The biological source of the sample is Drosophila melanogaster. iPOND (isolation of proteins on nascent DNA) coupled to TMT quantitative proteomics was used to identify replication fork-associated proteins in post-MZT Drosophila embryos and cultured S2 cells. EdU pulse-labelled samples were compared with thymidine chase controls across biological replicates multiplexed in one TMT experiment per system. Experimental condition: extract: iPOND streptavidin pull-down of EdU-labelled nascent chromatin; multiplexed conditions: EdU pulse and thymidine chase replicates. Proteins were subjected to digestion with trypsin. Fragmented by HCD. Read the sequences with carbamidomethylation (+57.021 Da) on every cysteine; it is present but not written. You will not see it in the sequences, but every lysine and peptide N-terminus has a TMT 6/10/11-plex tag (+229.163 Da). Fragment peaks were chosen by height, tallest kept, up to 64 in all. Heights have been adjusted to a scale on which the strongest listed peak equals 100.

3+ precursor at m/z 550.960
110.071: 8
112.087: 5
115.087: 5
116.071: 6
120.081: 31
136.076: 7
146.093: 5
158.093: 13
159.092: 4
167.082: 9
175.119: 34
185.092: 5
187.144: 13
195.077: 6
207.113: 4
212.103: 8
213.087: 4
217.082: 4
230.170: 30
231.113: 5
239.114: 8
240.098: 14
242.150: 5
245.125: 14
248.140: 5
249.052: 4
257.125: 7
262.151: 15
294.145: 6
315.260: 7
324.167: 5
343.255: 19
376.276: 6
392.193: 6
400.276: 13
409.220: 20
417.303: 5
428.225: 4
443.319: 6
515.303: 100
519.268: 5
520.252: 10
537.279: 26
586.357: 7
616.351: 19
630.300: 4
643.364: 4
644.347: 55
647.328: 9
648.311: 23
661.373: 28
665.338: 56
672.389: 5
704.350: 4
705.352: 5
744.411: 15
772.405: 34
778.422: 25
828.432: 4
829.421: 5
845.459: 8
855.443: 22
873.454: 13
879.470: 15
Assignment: LGDEQTLQQFSR, confident
Modified residues: only the fixed ones
Molecular formula: C68[13C]4H116N19[15N]O24
Calculated monoisotopic mass: 1649.8576 Da
Cleavages seen: 11 of 11
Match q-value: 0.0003
From protein: Spectrin alpha chain (alpha-Spec, P13395)
Position in protein: 1495-1506
Residues the ladder does not order: none
Fragment ions:
- y1+, 175.12
- y2+, 262.15
- y3+, 409.22
- y4+, 537.28
- y5+, 665.34
- y6+, 778.42
- y7+, 879.47
- b1+, 343.26
- b2+, 400.28
- b3+, 515.30
- b4+, 644.35
- b5+, 772.41
- b6+, 873.45
- y1-NH3+, 158.09
- y2-NH3+, 245.13
- y3-NH3+, 392.19
- y4-H2O+, 519.27
- y4-NH3+, 520.25
- y5-H2O+, 647.33
- y5-NH3+, 648.31
- y5-H2O++, 324.17
- b6-H2O+, 855.44
- a1+, 315.26
- a4+, 616.35
- a5+, 744.41
- a6+, 845.46
- internal LQ, 242.15
- internal QQ, 257.13
- immonium R-NH3, 112.09
- immonium F, 120.08
- tag ion, 230.17